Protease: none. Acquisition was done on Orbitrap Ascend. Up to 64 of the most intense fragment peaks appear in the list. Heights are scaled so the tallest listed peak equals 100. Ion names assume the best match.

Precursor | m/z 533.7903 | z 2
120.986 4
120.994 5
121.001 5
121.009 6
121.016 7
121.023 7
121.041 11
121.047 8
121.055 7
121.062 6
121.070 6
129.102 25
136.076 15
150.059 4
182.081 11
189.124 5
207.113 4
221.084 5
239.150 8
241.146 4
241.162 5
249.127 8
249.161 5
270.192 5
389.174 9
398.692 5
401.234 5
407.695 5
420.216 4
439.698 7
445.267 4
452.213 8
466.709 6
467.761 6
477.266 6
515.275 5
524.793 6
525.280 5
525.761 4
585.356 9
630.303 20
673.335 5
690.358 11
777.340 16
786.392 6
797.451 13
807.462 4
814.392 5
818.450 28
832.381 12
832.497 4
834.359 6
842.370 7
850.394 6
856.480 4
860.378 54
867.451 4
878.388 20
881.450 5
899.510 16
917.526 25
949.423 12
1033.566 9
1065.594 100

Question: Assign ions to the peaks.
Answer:
150.059 → y_1 +M
249.127 → y_2 +V
867.451 → y_7
690.358 → b_6
818.450 → b_7 +K
917.526 → b_8 +V
673.335 → b_6-NH3
899.510 → b_8-H2O
524.793 → p-H2O(2+)
525.280 → p-NH3(2+)

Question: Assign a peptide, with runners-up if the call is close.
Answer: KATQNFKVM
Posterior probability: 99%
Likely interfering peptide: RLMNDM[+15.9949]TAV [z=2] - y_2 189.124, b_2 270.192, b_3 401.234, b_4 515.275, b_5 630.303, b_6 777.340, b_7 878.388, b_8 949.423